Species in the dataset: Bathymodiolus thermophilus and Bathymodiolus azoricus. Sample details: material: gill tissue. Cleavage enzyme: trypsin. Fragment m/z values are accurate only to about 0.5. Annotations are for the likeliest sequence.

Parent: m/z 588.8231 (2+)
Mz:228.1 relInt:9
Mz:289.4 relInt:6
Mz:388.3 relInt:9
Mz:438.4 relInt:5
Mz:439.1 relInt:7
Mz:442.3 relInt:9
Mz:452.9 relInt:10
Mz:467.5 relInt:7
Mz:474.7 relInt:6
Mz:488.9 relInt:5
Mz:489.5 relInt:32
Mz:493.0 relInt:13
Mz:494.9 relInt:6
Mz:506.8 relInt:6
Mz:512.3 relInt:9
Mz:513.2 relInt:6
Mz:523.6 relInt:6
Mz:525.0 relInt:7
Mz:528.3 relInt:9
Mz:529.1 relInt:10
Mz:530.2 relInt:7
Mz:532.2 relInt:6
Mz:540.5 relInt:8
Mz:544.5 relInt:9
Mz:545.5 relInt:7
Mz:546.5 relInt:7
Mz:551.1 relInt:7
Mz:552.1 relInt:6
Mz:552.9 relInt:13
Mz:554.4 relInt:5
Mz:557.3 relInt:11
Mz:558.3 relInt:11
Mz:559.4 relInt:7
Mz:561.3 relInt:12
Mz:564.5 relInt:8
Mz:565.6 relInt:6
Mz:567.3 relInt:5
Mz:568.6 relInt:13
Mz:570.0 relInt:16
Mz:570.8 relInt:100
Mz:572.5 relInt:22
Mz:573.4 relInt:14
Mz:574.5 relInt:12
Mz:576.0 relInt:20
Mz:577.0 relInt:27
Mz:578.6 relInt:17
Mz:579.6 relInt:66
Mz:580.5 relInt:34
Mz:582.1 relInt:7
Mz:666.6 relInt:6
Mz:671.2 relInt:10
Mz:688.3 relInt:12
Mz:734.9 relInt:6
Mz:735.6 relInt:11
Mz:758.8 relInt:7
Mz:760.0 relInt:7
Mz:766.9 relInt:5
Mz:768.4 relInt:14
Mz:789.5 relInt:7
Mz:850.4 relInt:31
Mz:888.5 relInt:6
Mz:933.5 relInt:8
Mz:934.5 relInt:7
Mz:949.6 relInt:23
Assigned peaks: 289.4 y2, 388.3 y3, 489.5 y4, 735.6 y6, 850.4 y7, 949.6 y8, 228.1 b2, 442.3 b4, 688.3 b6, 789.5 b7, 888.5 b8, 579.6 parent-H2O^2+
Sequence: LNVDFVTVNR 99%
Matched intensity: 27% | Cleavages seen: 6 of 9 | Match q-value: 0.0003 | Measured neutral mass: 1175.632 Da